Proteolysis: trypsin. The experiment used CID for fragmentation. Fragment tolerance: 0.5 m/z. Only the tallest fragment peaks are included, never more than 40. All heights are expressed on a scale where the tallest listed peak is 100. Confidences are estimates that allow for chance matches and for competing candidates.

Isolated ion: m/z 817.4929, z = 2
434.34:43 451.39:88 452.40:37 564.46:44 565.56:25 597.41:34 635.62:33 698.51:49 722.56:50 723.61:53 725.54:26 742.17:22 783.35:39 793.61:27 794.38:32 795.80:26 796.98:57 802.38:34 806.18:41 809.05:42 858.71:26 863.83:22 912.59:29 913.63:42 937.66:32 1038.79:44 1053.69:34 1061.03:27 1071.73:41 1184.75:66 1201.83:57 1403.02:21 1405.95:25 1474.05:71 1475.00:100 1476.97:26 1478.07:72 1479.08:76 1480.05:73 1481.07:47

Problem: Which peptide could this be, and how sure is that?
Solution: (+304.21)-EYTLTSALK(+304.21)
Match confidence: very high

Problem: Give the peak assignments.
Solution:
434.34 b1
451.39 y1
452.40 y1 M+1
564.46 y2
597.41 b2
635.62 y3
698.51 b3
722.56 y4
793.61 b4-H2O
912.59 b5

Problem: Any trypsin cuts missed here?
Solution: Missed cleavages: none.